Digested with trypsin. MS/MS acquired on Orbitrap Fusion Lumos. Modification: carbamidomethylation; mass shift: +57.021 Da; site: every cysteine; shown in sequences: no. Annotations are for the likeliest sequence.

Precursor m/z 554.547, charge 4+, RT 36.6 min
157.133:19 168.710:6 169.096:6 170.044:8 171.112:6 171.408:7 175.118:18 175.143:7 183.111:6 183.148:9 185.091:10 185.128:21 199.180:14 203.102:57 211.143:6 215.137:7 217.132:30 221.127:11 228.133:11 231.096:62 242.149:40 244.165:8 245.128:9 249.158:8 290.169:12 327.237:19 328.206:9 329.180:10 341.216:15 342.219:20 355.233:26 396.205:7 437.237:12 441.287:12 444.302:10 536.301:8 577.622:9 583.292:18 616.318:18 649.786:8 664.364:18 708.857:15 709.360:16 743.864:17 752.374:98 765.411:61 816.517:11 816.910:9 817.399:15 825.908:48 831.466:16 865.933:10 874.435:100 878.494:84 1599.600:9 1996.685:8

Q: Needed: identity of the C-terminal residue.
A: Arginine, symbol R.

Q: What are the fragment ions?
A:
- y14(2+), 874.435
- y12(2+), 752.374
- y13(2+), 825.908
- b3, 242.149
- int PF-28, 217.132
- b4, 355.233
- b2, 185.128
- a2, 157.133
- a4, 327.237
- y1, 175.118
- y14(3+), 583.292
- y9(2+), 616.318
- y12-17(2+), 743.864
- y11(2+) M+1, 709.360
- y13-17(2+), 817.399
- y11(2+), 708.857
- y3, 444.302
- y13-18(2+), 816.910
- int IP-28, 183.148
- int PF, 245.128
- y8(2+), 536.301
- int IT, 215.137
- int GL, 171.112
- int IP, 211.143

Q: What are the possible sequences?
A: IAGLIPFSGQCITHFEIRR (99%)

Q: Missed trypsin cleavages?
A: 1, C-terminal to R18.

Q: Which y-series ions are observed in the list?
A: y1, y3, y8, y9, y11, y12, y13 and y14.

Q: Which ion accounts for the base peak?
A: The ion observed at m/z 874.435 is y14(2+). It represents the last 14 residues (PFSGQCITHFEIRR), charge 2+.